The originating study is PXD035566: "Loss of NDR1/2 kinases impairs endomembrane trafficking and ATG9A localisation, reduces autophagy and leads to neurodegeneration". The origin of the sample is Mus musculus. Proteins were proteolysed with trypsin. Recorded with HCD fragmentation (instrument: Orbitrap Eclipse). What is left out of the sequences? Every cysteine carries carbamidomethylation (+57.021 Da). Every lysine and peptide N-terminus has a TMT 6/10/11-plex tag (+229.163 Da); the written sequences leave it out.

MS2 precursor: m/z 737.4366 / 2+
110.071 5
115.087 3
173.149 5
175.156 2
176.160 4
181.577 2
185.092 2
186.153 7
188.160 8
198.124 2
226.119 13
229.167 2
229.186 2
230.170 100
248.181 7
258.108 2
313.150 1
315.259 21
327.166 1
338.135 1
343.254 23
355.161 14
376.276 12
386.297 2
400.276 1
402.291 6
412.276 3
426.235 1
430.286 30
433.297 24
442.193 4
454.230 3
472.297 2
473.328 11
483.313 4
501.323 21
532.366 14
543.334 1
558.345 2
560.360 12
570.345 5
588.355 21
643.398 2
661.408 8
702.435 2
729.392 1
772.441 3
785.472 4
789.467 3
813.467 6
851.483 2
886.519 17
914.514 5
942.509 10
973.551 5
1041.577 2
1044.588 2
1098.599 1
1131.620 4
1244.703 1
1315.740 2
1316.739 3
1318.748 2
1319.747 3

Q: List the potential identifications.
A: LSASPQEVGK (0.99)

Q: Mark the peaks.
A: int. SP at 185.092, int. PQ-28 at 198.124, int. PQ at 226.119, whole tag at 230.170, int. QE at 258.108, int. SPQ at 313.150, a1 at 315.259, b1 at 343.254, int. PQE at 355.161, y1 at 376.276, a2 at 402.291, b2-18 at 412.276, b2 at 430.286, y2 at 433.297, int. SPQE at 442.193, int. PQEV at 454.230, a3 at 473.328, b3-18 at 483.313, b3 at 501.323, y3 at 532.366, a4 at 560.360, b4-18 at 570.345, b4 at 588.355, y4-18 at 643.398, y4 at 661.408, y5-17 at 772.441, a6 at 785.472, y5 at 789.467, b6 at 813.467, y6 at 886.519, a7 at 914.514, b7 at 942.509, y7 at 973.551, b8 at 1041.577, y8 at 1044.588, b9 at 1098.599, y9 at 1131.620

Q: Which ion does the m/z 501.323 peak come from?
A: m/z 501.323: b3, the first 3 residues (LSA), charge 1+.

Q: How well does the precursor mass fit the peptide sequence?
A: The calculated m/z is 737.4375, so the error is -1.2 ppm.